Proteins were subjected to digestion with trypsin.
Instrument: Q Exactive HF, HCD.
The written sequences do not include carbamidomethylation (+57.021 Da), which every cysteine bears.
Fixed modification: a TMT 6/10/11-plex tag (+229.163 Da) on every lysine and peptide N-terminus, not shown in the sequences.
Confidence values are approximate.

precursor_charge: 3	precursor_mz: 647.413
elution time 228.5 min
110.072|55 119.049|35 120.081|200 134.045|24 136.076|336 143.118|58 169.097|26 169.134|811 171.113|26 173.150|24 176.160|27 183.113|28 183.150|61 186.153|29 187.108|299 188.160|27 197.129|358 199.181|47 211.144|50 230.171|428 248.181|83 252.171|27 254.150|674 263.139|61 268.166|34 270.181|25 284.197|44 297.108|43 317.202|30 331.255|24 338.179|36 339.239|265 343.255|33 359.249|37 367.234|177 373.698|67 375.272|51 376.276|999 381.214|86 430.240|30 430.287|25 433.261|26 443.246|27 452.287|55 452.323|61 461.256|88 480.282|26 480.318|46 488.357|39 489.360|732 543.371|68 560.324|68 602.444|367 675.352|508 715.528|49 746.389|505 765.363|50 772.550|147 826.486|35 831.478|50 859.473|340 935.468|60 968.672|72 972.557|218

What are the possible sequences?
SGSVDAILPVGILIK
Assignment confidence: confident

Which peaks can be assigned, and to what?
int(GI-CO) (143.118), int(SV-H2O) (169.097), int(PV-CO) (169.134), int(GI) (171.113), int(LP-CO) (183.150), int(SV) (187.108), int(PV) (197.129), int(LP) (211.144), intact tag (230.171), int(PVG) (254.150), int(VGI) (270.181), int(GIL) (284.197), b1 (317.202), y1-NH3 (359.249), int(LPVG) (367.234), y1 (376.276), a3 (433.261), b3-H2O (443.246), b3 (461.256), int(PVGIL) (480.318), y2 (489.360), b4 (560.324), y3 (602.444), b5 (675.352), y4 (715.528), b6 (746.389), y5 (772.550), a7 (831.478), b7 (859.473), y7 (968.672), b8 (972.557)

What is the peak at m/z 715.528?
The ion y4 accounts for m/z 715.528: the last 4 residues (ILIK), charge 1+.

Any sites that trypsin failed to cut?
None were missed.